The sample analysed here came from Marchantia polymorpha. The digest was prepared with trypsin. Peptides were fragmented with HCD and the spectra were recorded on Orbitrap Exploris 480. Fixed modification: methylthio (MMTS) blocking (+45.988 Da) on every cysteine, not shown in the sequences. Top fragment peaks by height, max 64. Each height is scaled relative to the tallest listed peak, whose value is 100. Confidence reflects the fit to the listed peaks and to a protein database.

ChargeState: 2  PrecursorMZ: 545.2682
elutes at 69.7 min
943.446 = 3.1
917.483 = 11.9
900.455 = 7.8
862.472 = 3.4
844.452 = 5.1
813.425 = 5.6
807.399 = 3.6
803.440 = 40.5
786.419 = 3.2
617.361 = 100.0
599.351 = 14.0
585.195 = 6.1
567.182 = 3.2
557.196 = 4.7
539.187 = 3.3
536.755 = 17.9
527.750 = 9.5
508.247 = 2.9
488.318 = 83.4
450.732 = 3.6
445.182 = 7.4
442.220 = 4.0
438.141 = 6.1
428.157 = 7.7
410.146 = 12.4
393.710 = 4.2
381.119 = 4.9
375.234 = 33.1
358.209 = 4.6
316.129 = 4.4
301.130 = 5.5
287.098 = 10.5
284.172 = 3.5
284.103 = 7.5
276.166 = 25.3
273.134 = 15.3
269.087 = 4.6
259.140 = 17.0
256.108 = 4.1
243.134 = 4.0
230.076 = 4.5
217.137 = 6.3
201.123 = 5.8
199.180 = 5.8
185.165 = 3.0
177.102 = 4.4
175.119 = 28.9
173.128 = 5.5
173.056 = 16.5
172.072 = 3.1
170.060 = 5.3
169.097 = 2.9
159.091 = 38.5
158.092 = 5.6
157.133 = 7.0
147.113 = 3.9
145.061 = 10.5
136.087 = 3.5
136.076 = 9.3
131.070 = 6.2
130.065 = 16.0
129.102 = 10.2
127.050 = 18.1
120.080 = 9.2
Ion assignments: 175.119 = y1 +R; 276.166 = y2 +T; 375.234 = y3 +V; 488.318 = y4 +L; 617.361 = y5 +E; 803.440 = y6 +W; 917.483 = y7 +N; 173.056 = b2 +GD; 287.098 = b3 +N; 158.092 = y1-NH3; 259.140 = y2-NH3; 358.209 = y3-NH3; 599.351 = y5-H2O; 786.419 = y6-NH3; 393.710 = y6-NH3 2+; 900.455 = y7-NH3; 450.732 = y7-NH3 2+; 508.247 = y8-NH3 2+; 269.087 = b3-H2O; 585.195 = b5-NH3; 145.061 = a2; 536.755 = precursor-NH3 2+; 173.128 = internal-VT-CO; 201.123 = internal-VT; 230.076 = internal-DN; 243.134 = internal-EL; 273.134 = internal-NW-CO; 301.130 = internal-NW; 316.129 = internal-WE; 159.091 = immonium W
First choice: GDNWELVTR (prob. 99%)
PTMs: none; Monoisotopic mass: 1088.5251 Da; Mass error: -3.0 ppm; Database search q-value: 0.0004; From protein: Uncharacterized protein (AXG93_2381s1380, A0A176VQ56); Residues: 226-234; Organism: Marchantia polymorpha; Precursor neutral mass: 1088.522 Da